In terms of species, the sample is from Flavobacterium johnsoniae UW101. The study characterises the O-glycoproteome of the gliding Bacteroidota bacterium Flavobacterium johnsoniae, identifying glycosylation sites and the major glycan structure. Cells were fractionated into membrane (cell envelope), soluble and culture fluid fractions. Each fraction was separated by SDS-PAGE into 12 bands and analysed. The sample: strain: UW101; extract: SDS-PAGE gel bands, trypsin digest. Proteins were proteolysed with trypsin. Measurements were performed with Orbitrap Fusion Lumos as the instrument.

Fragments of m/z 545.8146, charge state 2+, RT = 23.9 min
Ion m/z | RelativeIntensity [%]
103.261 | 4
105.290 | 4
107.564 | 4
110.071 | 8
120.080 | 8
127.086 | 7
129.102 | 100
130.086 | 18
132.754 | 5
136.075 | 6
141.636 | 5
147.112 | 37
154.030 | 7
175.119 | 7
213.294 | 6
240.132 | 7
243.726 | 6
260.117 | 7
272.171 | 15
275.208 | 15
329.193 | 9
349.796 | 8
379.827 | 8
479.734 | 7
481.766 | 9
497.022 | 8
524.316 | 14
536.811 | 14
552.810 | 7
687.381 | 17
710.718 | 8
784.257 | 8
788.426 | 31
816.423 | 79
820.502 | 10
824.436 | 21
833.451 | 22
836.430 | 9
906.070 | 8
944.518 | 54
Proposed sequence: (+26.02)-RLVEYEKK [medium]
Precursor neutral mass: 1089.615 Da
Identified fragments:
147.112  y1 +K
275.208  y2 +K
524.316  b4
687.381  b5 +Y
816.423  b6 +E
944.518  b7 +K
129.102  y1-H2O
130.086  y1-NH3
788.426  a6
536.811  p-H2O 2+
136.075  imm Y